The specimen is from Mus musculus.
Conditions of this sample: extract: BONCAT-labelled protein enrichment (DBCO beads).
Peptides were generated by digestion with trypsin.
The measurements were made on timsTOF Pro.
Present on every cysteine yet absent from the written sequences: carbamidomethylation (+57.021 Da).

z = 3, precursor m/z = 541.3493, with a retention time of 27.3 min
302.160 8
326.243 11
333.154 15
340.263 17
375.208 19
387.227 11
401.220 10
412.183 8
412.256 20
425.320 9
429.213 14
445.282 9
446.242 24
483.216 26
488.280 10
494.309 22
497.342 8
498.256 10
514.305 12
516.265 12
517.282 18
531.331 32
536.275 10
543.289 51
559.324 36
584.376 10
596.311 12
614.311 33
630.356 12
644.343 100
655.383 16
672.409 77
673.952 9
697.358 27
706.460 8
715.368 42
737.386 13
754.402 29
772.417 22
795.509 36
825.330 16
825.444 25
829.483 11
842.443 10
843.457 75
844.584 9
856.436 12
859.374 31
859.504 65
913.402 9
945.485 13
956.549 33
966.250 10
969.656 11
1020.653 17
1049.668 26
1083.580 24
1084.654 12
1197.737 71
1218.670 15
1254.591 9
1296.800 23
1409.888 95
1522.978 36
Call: VLLVLPKPTLIIM(ox)R
Confidence: 98%
Alternatives: none
Modified residues: oxidation on M13 | Elemental formula: C77H140N18O17S | Calculated mass: 1621.0365 Da | Explained intensity: 26% | Bonds covered: 7 of 13 | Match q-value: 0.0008 | Taxon: Mus musculus
Marked peaks:
302.160 8 unassigned
326.243 11 b(3)
333.154 15 unassigned
340.263 17 unassigned
375.208 19 unassigned
387.227 11 unassigned
401.220 10 unassigned
412.183 8 unassigned
412.256 20 unassigned
425.320 9 unassigned
429.213 14 unassigned
445.282 9 unassigned
446.242 24 unassigned
483.216 26 unassigned
488.280 10 unassigned
494.309 22 y(8)^2
497.342 8 unassigned
498.256 10 unassigned
514.305 12 unassigned
516.265 12 unassigned
517.282 18 unassigned
531.331 32 unassigned
536.275 10 unassigned
543.289 51 unassigned
559.324 36 unassigned
584.376 10 unassigned
596.311 12 unassigned
614.311 33 unassigned
630.356 12 unassigned
644.343 100 unassigned
655.383 16 unassigned
672.409 77 unassigned
673.952 9 unassigned
697.358 27 unassigned
706.460 8 unassigned
715.368 42 unassigned
737.386 13 unassigned
754.402 29 unassigned
772.417 22 unassigned
795.509 36 y(7)-CH4SO
825.330 16 unassigned
825.444 25 unassigned
829.483 11 unassigned
842.443 10 unassigned
843.457 75 unassigned
844.584 9 unassigned
856.436 12 unassigned
859.374 31 unassigned
859.504 65 y(7)
913.402 9 unassigned
945.485 13 unassigned
956.549 33 unassigned
966.250 10 unassigned
969.656 11 unassigned
1020.653 17 y(9)-CH4SO
1049.668 26 unassigned
1083.580 24 unassigned
1084.654 12 y(9)
1197.737 71 y(10)
1218.670 15 unassigned
1254.591 9 unassigned
1296.800 23 y(11)
1409.888 95 y(12)
1522.978 36 y(13)